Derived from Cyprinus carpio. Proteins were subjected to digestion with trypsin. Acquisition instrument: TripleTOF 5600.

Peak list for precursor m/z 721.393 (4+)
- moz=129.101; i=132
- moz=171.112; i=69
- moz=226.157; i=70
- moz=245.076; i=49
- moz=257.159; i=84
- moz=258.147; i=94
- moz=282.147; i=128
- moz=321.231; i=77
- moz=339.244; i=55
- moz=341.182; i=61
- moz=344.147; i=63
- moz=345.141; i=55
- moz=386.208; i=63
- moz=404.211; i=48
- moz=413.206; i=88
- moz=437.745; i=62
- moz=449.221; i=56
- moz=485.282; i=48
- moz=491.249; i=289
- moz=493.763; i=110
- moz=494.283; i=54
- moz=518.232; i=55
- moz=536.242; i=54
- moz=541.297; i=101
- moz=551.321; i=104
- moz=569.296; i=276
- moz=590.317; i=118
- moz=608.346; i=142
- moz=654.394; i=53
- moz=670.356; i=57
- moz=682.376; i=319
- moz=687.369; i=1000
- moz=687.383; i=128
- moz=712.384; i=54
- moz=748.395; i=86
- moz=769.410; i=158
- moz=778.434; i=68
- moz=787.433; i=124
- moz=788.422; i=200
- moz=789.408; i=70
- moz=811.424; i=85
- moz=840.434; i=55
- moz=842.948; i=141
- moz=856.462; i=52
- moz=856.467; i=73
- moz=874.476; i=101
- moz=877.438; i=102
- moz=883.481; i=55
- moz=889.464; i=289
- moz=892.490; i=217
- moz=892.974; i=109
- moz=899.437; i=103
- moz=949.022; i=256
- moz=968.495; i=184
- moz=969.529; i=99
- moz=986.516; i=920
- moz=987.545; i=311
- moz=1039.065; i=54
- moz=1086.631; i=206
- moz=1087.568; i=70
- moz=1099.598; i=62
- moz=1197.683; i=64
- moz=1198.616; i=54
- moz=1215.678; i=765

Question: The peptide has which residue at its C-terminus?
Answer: Lysine, K.

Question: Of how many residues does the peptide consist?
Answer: It has 26 residues.

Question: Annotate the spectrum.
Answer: y(3)+ +EQK = 404.211; y(4)+ +S = 491.249; y(5)+ +V = 590.317; y(6)+ +P = 687.369; y(7)+ +T = 788.422; y(8)+ +T = 889.464; y(9)+ +P = 986.516; y(9)++ = 493.763; y(10)+ +L = 1099.598; y(18)+++ = 670.356; b(2)+ +KP = 226.157; b(3)+ +L = 339.244; b(5)+ +PD = 551.321; b(7)+ +HV = 787.433; b(8)+ +S = 874.476; b(8)++ = 437.745; b(9)+ +I = 987.545; b(9)++ = 494.283; b(10)+ +V = 1086.631; b(11)+ +E = 1215.678; b(11)++ = 608.346; b(14)++ +PKD = 778.434; b(15)++ +E = 842.948; b(16)++ +V = 892.490; b(17)++ +L = 949.022; y(1)-H2O+ = 129.101; y(2)-H2O+ = 257.159; y(2)-NH3+ = 258.147; y(3)-H2O+ = 386.208; y(9)-H2O+ = 968.495; y(10)-H2O++ = 541.297; b(3)-H2O+ = 321.231; b(8)-H2O+ = 856.467; b(9)-H2O++ = 485.282; b(11)-H2O+ = 1197.683; b(14)-H2O++ = 769.410; b(16)-H2O++ = 883.481; b(19)-H2O++ = 1039.065; int(DE) = 245.076; int(PKD) = 341.182; int(DEV) = 344.147; int(SEQ) = 345.141; int(PVSE) = 413.206; int(PKDEV) = 569.296; int(PKDEVL) = 682.376

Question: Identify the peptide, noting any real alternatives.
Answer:
* KPLPDHVSIVEPKDEVLPTTPVSEQK | 0.99